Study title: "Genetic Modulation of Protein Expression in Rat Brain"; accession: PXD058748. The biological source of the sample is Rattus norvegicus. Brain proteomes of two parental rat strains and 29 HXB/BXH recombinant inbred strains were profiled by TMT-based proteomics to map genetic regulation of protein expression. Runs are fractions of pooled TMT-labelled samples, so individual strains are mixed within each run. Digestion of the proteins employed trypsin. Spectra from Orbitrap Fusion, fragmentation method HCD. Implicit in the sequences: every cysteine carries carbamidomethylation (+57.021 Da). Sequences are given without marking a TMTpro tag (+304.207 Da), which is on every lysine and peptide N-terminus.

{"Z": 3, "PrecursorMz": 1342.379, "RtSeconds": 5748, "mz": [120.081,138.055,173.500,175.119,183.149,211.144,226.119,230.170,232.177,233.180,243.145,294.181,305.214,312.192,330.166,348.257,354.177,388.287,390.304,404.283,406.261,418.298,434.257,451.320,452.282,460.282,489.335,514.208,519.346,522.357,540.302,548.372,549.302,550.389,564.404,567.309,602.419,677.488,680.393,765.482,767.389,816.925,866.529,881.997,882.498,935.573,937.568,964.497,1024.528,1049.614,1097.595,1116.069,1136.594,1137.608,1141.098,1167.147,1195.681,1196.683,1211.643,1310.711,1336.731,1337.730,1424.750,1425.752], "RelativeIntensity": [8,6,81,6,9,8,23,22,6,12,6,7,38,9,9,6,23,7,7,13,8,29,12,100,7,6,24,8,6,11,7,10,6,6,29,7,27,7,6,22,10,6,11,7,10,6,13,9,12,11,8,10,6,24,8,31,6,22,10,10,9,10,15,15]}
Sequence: LALYTACGGVNPQQCLPITLDVGTENEELLK
Confidence in the match: near certain, 99%
Mods: only the fixed ones
Elemental formula: C164[13C]14H292N40[15N]4O56S2
Bonds covered: 16 of 30
Order not fixed by the main ion series: P12-V22, G23-E25
Marked peaks: y1 = 451.320 | tag ion = 305.214 | b1 = 418.298 | y2 = 564.404 | b3 = 602.419 | b2 = 489.335 | internal-PQQ = 354.177 | b4 = 765.482 | b11 M+1 = 1425.752 | b11 = 1424.750 | b6 = 937.568 | y6 = 1049.614 | b5 = 866.529 | y9 M+1 = 1337.730 | b9 = 1211.643 | b10 = 1310.711 | internal-PIT = 312.192 | internal-TLD = 330.166 | y9 = 1336.731 | internal-PQQC = 514.208 | b7 = 1097.595 | internal-PITLD = 540.302 | a1 = 390.304 | y3 = 677.488 | internal-PIT-18 = 294.181 | y5 = 935.573